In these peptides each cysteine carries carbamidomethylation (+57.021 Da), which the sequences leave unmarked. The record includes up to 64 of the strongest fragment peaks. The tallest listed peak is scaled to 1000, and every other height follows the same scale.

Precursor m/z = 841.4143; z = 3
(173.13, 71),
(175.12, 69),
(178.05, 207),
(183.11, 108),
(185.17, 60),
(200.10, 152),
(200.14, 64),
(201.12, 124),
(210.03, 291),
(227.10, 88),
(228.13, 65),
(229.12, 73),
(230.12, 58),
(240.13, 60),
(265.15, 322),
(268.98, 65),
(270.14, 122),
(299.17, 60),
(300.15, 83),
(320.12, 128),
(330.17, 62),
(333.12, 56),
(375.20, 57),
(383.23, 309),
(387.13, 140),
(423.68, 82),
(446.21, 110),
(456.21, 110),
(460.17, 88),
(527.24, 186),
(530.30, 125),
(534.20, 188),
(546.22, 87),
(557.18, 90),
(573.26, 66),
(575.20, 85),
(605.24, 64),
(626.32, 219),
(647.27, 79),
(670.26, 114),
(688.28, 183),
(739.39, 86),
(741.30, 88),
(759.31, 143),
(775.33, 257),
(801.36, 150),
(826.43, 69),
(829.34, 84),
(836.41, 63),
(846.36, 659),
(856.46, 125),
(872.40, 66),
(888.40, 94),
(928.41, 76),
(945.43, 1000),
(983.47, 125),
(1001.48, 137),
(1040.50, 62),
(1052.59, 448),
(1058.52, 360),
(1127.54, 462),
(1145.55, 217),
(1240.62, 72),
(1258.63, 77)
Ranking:
- FGDPETQAVLSLLDDQTDLAQVF (90%)
Modified residues: none
Theoretical neutral mass: 2521.2224 Da
Mass error: -0.5 ppm
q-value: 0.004
Protein: Bifunctional purine biosynthetic protein ADE5,7 (ADE57, P07244)
Protein's organism: Saccharomyces cerevisiae
Residues whose order the peaks leave open: F1-D3, P4-E5, L13-Q21, V22-F23
Assignments:
* 173.13 = int LS-CO
* 183.11 = int LS-H2O
* 200.10 = int QA
* 200.14 = int QV-CO
* 201.12 = int LS
* 227.10 = int PE
* 228.13 = int QV
* 229.12 = int LD
* 230.12 = int TQ
* 265.15 = y2
* 299.17 = int QAV
* 300.15 = int DLA
* 320.12 = b3
* 330.17 = int TDL
* 375.20 = y3-H2O
* 456.21 = int PETQ
* 460.17 = int DDQT
* 527.24 = int PETQA
* 546.22 = b5
* 626.32 = int PETQAV
* 647.27 = b6
* 775.33 = b7
* 829.34 = b8-NH3
* 846.36 = b8
* 928.41 = b9-NH3
* 945.43 = b9
* 1040.50 = b10-H2O
* 1058.52 = b10
* 1127.54 = b11-H2O
* 1145.55 = b11
* 1240.62 = b12-H2O
* 1258.63 = b12

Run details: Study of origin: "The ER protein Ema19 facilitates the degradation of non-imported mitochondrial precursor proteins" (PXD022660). Organisms in this study: Chlamydomonas reinhardtii and Saccharomyces cerevisiae. Conditions of this sample: material: cell lysate; medium: full medium with 2% glucose; extract: GFP-Trap co-immunoprecipitation, on-bead tryptic digest. Protease used: trypsin. Data acquired on Q Exactive HF. Fragments with a clear isotope pattern were recalculated as singly charged ions.